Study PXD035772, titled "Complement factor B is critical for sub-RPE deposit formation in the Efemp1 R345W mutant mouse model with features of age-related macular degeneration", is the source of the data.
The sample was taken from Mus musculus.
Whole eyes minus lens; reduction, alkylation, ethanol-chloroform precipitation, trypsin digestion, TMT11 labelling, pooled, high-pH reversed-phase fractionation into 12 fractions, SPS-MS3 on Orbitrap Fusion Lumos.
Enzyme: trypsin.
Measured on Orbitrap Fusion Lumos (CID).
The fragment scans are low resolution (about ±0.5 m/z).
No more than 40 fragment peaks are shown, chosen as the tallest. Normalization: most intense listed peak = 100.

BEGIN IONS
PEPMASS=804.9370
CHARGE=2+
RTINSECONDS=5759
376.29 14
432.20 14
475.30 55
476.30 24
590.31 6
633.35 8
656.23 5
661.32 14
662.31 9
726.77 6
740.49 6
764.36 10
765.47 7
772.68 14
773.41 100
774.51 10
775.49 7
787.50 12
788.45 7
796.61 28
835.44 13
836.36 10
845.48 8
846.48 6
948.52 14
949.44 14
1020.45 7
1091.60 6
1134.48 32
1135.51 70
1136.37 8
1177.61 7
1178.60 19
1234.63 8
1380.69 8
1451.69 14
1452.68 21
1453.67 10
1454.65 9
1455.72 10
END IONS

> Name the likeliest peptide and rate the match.
[TMT6plex]-SDSNMAIADVK[TMT6plex] (confidence 0.99)

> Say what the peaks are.
mz,ion
376.29,y1
432.20,b2
475.30,y2
476.30,y2 M+1
590.31,y3
633.35,b4
661.32,y4
764.36,b5
774.51,y5
835.44,b6
845.48,y6
948.52,b7
1134.48,b9
1177.61,y9